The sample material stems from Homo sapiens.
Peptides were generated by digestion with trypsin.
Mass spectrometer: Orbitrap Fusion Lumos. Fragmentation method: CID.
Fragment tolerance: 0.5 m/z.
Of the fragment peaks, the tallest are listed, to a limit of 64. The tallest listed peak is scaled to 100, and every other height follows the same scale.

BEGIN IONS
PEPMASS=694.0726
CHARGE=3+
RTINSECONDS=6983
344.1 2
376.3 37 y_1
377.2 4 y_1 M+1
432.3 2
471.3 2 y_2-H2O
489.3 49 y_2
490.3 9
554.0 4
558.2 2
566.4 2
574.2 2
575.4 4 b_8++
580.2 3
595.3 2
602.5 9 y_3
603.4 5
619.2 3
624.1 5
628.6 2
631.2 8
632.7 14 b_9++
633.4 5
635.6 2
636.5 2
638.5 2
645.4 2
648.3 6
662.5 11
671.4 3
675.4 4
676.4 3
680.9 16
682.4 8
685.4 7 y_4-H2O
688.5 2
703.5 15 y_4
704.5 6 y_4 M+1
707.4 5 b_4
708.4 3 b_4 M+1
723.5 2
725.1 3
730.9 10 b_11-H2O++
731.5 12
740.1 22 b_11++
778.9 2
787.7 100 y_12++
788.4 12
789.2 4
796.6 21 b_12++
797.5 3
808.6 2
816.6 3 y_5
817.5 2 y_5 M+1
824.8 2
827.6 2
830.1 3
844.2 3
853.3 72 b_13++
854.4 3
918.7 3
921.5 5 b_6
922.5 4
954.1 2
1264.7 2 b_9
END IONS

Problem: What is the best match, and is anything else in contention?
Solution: (tmt)-YNSLTINNDITLLK(tmt)
ID confidence: very strong, 99%

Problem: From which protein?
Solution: Chymotrypsinogen A (P00766, Bos taurus), residues 94 to 107.

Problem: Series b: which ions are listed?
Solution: b4, b6, b8, b9, b11, b12 and b13.

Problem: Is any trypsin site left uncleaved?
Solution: The peptide contains none.